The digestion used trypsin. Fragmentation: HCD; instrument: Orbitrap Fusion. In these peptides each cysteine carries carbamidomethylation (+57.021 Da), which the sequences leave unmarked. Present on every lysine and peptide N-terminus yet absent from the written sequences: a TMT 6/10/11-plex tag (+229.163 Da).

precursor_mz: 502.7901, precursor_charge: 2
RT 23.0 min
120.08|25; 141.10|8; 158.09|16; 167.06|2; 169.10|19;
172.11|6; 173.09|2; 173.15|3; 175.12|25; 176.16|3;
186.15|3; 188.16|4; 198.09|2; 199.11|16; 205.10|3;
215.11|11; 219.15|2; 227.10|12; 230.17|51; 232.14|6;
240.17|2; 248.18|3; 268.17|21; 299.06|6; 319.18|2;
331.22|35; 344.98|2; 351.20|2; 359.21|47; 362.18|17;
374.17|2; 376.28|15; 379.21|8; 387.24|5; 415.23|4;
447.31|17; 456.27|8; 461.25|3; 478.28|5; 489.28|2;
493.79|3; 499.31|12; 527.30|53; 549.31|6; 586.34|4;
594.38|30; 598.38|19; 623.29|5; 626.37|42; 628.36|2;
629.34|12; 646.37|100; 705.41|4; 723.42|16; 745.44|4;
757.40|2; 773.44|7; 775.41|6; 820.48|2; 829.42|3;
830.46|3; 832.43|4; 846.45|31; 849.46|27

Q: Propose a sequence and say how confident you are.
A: EPAVFGR (secure)

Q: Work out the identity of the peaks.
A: 646.37 (y6), 527.30 (b3), 230.17 (cleaved tag), 359.21 (b1), 626.37 (b4), 331.22 (a1), 175.12 (y1), 120.08 (F immonium), 268.17 (int PAV), 598.38 (a4), 169.10 (int PA), 362.18 (y3-NH3), 158.09 (y1-NH3), 499.31 (a3), 629.34 (y6-NH3), 215.11 (y2-NH3), 456.27 (b2), 141.10 (int PA-CO), 379.21 (y3), 773.44 (b5), 232.14 (y2), 549.31 (y5), 478.28 (y4), 415.23 (int PAVF), 745.44 (a5), 830.46 (b6), 461.25 (y4-NH3), 493.79 (precursor-H2O²⁺), 205.10 (int FG)

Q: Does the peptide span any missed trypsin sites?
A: Missed cleavages: none.

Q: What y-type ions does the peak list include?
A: y1, y2, y3, y4, y5 and y6.